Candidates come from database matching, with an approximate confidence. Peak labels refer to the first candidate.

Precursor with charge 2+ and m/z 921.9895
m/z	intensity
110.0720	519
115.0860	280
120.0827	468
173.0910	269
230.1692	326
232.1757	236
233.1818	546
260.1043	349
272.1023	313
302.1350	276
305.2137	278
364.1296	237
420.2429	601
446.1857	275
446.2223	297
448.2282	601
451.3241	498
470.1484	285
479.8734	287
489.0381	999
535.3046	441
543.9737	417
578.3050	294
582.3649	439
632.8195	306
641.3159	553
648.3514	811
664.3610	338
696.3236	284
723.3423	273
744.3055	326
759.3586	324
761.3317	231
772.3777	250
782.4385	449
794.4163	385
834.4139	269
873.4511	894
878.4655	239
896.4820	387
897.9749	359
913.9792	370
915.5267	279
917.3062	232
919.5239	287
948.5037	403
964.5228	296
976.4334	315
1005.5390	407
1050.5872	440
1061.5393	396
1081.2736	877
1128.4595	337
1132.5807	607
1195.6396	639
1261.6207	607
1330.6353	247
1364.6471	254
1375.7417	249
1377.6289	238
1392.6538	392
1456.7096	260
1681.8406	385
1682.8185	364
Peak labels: y1 +K(+304.21) 451.32, y2 +M 582.36, y4 +AE 782.44, y5 +N 896.48, y8 +EGI 1195.64, b1 +(+304.21)-D 420.24, b3 +LD 648.35, b5 +EG 834.41, b7 +IN 1061.54, b8 +A 1132.58, b9 +E 1261.62, b10 +M 1392.65, y5-H2O 878.47, whole tag 305.21
Leading candidate: (+304.21)-DLDEGINAEMK(+304.21), near certain
Modified residues: a TMTpro tag on the N-terminus and a TMTpro tag on K11; Chemical formula: C66[13C]14H133N15[15N]4O27S; Precursor mass error: -2.5 ppm; Matched intensity: 26%; Observed mass: 1841.964 Da; Order taken from the database: L2-D3, E4-G5

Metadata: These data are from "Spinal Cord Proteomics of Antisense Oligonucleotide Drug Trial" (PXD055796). The sample comes from Homo sapiens. Sample details: run type: fraction series; material: spinal cord tissue; extract: high-pH reversed-phase peptide fraction; fraction: 49. Proteolytic enzyme: trypsin. Measured on Orbitrap Astral (HCD).